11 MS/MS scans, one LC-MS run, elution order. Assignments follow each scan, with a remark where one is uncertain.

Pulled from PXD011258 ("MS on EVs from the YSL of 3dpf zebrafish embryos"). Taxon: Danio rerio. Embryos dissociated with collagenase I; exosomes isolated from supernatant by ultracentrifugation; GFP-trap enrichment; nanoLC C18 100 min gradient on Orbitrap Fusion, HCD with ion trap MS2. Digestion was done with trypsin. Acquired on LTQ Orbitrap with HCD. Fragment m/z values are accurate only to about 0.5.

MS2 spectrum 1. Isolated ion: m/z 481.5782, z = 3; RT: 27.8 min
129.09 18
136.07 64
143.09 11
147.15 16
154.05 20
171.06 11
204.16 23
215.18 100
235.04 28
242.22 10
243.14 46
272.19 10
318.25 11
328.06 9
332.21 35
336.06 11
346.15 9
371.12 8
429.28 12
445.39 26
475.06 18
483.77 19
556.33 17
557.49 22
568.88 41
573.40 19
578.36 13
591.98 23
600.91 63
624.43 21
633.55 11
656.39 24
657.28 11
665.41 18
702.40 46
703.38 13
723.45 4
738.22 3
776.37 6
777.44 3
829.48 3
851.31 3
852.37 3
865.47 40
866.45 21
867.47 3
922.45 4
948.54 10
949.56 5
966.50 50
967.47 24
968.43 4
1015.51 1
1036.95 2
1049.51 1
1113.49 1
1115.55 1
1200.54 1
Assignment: LESM(ox)TYEQLK(cam)K
Posterior probability: 75%
Explained peaks: y1-H2O = 129.09; immonium Y = 136.07; y1 = 147.15; a2 = 215.18; y5+++ = 235.04; b2 = 243.14; y2 = 332.21; b6++ = 371.12; y3 = 445.39; y7++ = 483.77; b9++ or y4-NH3 = 556.33; y8++ = 557.49; y4 = 573.40; b5 = 578.36; y9-H2O++ = 591.98; y9++ = 600.91; y10-H2O++ = 656.39; y10++ = 665.41; y5 = 702.40; y5 M+1 = 703.38; y6 = 865.47; y6 M+1 = 866.45; y7-H2O = 948.54; y7-H2O M+1 = 949.56; y7 = 966.50; y7 M+1 = 967.47; y8 = 1113.49; y9 = 1200.54

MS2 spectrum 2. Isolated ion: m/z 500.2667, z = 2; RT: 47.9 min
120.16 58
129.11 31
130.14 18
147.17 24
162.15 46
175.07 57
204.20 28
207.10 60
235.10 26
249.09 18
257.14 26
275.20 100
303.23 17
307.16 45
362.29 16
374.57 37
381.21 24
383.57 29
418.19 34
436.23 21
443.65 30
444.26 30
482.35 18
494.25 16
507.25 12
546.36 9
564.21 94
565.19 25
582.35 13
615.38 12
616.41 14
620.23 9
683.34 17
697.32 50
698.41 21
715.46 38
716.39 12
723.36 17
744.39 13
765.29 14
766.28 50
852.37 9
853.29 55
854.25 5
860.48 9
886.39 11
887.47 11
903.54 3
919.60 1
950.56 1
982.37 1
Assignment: (+26)-LYDQHLGK
Posterior probability: 70%
Explained peaks: y1-H2O = 129.11; y1 = 147.17; y2 = 204.20; a2 = 275.20; b2 = 303.23; b3 = 418.19; b4 = 546.36; y5 = 582.35; b5 = 683.34; y6 = 697.32; y6 M+1 = 698.41; b7 = 853.29; b7 M+1 = 854.25; y7 = 860.48

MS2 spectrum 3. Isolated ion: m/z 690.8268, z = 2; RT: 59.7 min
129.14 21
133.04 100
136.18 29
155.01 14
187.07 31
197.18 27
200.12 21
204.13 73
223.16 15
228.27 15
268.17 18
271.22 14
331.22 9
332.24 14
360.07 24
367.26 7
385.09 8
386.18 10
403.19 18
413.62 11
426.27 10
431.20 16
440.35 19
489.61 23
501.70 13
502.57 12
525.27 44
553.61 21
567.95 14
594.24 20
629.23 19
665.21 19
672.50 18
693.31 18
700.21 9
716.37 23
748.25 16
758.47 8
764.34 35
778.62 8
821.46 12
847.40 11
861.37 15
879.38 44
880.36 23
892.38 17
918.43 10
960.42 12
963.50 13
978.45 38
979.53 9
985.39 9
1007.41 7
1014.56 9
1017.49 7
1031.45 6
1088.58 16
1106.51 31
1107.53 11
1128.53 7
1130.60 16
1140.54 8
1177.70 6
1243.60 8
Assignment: ITAPDM(ox)AYVAGAAN
Posterior probability: 90%
Lower-ranked matches: ITAP(ox)DMAYVAGAAN [10%]
The site of the modification is ambiguous.
Precursor mass error: -0.1 ppm; Peptide ends: one end was not made by the enzyme
Explained peaks (first sequence): y1 = 133.04; immonium Y = 136.18; a2 = 187.07; b2-H2O = 197.18; y2 = 204.13; b3-H2O = 268.17; y4 = 332.24; y5-H2O = 385.09; y5-NH3 = 386.18; y5 = 403.19; y7 = 665.21; b7 = 716.37; b8-H2O = 861.37; b8 = 879.38; b8 M+1 = 880.36; b9-H2O = 960.42; b9 = 978.45; b9 M+1 = 979.53; b10-H2O = 1031.45; b11-H2O = 1088.58; b11 = 1106.51; b11 M+1 = 1107.53; b12 = 1177.70

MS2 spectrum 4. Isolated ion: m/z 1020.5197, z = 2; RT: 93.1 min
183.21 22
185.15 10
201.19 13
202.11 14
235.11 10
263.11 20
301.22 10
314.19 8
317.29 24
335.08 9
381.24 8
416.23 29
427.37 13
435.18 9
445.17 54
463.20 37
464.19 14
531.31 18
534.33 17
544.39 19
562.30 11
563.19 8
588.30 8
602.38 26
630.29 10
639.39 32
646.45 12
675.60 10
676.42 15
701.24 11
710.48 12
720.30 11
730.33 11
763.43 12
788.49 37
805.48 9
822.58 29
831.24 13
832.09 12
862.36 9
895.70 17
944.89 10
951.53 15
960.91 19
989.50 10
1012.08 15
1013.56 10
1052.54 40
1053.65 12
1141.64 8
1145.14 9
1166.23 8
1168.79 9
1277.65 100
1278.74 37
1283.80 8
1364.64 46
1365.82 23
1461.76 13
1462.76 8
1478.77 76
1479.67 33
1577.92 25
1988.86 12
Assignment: no reliable match

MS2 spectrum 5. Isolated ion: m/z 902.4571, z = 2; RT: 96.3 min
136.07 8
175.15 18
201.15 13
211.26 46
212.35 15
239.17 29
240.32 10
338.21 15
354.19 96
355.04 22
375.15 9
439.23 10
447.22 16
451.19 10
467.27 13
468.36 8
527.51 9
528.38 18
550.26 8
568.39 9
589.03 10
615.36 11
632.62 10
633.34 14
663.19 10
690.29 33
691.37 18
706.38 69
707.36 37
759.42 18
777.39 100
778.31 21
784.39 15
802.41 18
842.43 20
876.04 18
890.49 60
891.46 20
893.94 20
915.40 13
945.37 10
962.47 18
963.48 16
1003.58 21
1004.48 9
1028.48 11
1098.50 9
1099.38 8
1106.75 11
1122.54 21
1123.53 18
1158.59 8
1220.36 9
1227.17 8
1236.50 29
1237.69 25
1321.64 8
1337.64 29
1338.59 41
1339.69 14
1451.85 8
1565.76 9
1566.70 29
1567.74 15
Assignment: (+26)-IVDITNC(cam)QQPASLYR
Posterior probability: 85%
Precursor mass error: +0.6 ppm; Protein's organism: Danio rerio
Explained peaks: immonium Y = 136.07; y1 = 175.15; a2 = 211.26; b2 = 239.17; y2 = 338.21; b3 = 354.19; b3 M+1 = 355.04; a4 = 439.23; y3 = 451.19; b4 = 467.27; b5-H2O = 550.26; b5 = 568.39; y6 = 706.38; y6 M+1 = 707.36; b7 = 842.43; y8 = 962.47; b9 = 1098.50; y9 = 1122.54; y9 M+1 = 1123.53; y10 = 1236.50; y10 M+1 = 1237.69; y11 = 1337.64; y13 = 1565.76

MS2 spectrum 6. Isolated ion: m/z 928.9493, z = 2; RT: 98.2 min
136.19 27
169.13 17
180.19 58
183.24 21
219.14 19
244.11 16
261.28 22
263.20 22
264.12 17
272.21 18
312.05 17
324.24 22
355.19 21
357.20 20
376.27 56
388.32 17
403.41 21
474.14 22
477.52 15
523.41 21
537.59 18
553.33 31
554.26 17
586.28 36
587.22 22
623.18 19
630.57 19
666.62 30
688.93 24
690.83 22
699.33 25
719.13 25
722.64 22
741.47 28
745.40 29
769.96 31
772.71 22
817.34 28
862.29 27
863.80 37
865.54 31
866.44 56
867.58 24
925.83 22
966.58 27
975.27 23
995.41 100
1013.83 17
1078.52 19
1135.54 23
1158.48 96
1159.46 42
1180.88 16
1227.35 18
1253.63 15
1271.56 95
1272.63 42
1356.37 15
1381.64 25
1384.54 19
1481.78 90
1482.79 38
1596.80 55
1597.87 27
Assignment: LM(ox)DPLLYEYAGTW(ox)PR
Posterior probability: 75%
Explained peaks: immonium Y = 136.19; b2-NH3 = 244.11; y2 = 272.21; b3 = 376.27; y3 = 474.14; b5 = 586.28; b6 = 699.33; y12++ = 741.47; b7 = 862.29; y7 = 866.44; y7 M+1 = 867.58; y8 = 995.41; y9 = 1158.48; y9 M+1 = 1159.46; y10-H2O = 1253.63; y10 = 1271.56; y10 M+1 = 1272.63; y11 = 1384.54; y12 = 1481.78; y12 M+1 = 1482.79; y13 = 1596.80; y13 M+1 = 1597.87

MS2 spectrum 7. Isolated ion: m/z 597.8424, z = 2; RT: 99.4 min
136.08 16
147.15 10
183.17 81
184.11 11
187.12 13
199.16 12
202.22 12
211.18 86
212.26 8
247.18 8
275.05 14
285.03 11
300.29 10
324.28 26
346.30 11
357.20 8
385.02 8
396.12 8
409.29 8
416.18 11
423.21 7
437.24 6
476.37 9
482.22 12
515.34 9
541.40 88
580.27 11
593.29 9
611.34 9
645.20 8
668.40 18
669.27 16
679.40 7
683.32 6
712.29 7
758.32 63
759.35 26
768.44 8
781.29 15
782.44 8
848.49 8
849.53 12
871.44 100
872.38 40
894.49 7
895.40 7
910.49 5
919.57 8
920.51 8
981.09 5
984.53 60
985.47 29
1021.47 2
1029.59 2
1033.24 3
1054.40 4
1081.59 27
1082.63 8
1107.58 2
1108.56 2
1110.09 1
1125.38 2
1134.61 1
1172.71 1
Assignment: LPIIFT(fo)TYAK
Posterior probability: 80%
Explained peaks: immonium Y = 136.08; y1 = 147.15; a2 = 183.17; b2 = 211.18; b3 = 324.28; a4 = 409.29; b4 = 437.24; y4 = 482.22; y9++ = 541.40; y5-H2O = 593.29; y5 = 611.34; y6 = 758.32; y6 M+1 = 759.35; y7 = 871.44; y7 M+1 = 872.38; y8 = 984.53; y8 M+1 = 985.47; y9 = 1081.59; y9 M+1 = 1082.63

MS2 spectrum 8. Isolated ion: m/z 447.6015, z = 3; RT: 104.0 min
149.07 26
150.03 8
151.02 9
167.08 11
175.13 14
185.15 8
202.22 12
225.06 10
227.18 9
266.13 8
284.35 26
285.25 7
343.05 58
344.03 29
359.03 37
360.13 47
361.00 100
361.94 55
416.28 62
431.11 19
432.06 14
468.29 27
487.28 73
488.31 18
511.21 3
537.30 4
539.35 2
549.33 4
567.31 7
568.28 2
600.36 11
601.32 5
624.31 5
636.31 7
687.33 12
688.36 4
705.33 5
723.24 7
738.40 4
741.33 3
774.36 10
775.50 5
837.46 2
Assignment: PSVALVSSLAGALR
Posterior probability: 99%
Precursor mass error: +0.2 ppm; Peptide ends: one end was not made by the enzyme
Explained peaks: b2-H2O = 167.08; y1 = 175.13; b2 = 185.15; b3-H2O = 266.13; b6++ or b3 = 284.35; y4 = 416.28; b5 = 468.29; y5 = 487.28; y5 M+1 = 488.31; a6 = 539.35; b6-H2O = 549.33; b6 = 567.31; b6 M+1 = 568.28; y6 = 600.36; y6 M+1 = 601.32; b7-H2O = 636.31; y7 = 687.33; y7 M+1 = 688.36; b8 = 741.33; y8 = 774.36; y8 M+1 = 775.50

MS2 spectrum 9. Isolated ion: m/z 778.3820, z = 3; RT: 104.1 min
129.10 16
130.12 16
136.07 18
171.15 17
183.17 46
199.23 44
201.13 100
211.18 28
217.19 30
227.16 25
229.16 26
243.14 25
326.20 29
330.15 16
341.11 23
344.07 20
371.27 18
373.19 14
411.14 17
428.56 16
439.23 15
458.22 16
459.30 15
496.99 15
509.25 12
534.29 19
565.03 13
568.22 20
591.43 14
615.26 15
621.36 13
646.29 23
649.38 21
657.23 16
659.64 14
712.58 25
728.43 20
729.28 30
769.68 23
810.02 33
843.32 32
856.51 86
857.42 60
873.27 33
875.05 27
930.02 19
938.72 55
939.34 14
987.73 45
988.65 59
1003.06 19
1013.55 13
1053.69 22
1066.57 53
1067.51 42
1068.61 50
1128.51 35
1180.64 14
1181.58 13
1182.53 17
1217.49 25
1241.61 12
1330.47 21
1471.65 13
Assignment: EVDLEQYFQNPLPLHC(cam)TTK with an M+1 precursor
Posterior probability: 99%
Protein's organism: Danio rerio
Explained peaks: y1-H2O = 129.10; immonium Y = 136.07; a2 = 201.13; b2-H2O = 211.18; b2 = 229.16; b3-H2O = 326.20; b3 = 344.07; b4-H2O or b7++ = 439.23; y4 = 509.25; b5-H2O or b9-H2O++ = 568.22; y5 = 646.29; y12++ = 728.43; y13++ = 810.02; y7 = 856.51; y7 M+1 = 857.42; y15++ = 938.72; y9 = 1066.57; y9 M+1 = 1067.51; y10 = 1180.64

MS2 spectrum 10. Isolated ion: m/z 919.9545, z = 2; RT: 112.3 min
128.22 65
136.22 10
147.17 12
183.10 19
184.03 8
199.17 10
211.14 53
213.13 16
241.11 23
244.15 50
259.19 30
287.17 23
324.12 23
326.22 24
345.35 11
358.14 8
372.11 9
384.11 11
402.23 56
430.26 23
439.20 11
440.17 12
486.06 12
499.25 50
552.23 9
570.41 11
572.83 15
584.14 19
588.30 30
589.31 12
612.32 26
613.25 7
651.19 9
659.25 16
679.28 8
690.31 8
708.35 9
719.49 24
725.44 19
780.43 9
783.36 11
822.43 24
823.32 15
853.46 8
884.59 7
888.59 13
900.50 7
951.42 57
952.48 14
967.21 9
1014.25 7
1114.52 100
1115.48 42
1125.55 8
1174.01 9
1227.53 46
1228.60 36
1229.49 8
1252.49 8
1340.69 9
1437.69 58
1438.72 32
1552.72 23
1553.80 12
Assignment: (ac)-LMDPLLYEYAGTWPK
Posterior probability: 80%
Explained peaks: a1 = 128.22; immonium Y = 136.22; y1 = 147.17; y2 = 244.15; a2 = 259.19; b2 = 287.17; b3-H2O = 384.11; b3 = 402.23; y3 = 430.26; b4 = 499.25; y5-H2O = 570.41; y5 = 588.30; y5 M+1 = 589.31; b5 = 612.32; b5 M+1 = 613.25; y6 = 659.25; b6-NH3 = 708.35; y12++ = 719.49; b6 = 725.44; y7 = 822.43; y7 M+1 = 823.32; b7 = 888.59; y8 = 951.42; y8 M+1 = 952.48; y9 = 1114.52; y9 M+1 = 1115.48; y10 = 1227.53; y10 M+1 = 1228.60; y11 = 1340.69; y12 = 1437.69; y12 M+1 = 1438.72; y13 = 1552.72; y13 M+1 = 1553.80

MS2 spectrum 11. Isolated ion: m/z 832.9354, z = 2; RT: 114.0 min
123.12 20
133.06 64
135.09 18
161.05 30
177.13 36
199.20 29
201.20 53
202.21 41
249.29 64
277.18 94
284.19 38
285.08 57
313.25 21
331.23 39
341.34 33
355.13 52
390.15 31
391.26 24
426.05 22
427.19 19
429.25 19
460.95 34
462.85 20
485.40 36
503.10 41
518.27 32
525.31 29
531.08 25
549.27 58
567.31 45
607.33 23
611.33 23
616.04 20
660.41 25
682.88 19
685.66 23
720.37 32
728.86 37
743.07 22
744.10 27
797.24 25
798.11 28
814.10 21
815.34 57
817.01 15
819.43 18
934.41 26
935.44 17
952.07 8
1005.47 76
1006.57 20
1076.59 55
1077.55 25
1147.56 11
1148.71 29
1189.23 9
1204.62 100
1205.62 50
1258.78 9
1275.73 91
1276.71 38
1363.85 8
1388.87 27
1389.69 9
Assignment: (ac)-AYLAGAAADVIEFGVR
Posterior probability: 85%
Precursor mass error: -0.4 ppm
Explained peaks: b2 = 277.18; y3-H2O = 313.25; y3 = 331.23; b3 = 390.15; b5 = 518.27; y5 = 607.33; b7 = 660.41; y6 = 720.37; y7 = 819.43; y8 = 934.41; y8 M+1 = 935.44; y9 = 1005.47; y9 M+1 = 1006.57; y10 = 1076.59; y10 M+1 = 1077.55; y11 = 1147.56; y12 = 1204.62; y12 M+1 = 1205.62; y13 = 1275.73; y13 M+1 = 1276.71; y14 = 1388.87; y14 M+1 = 1389.69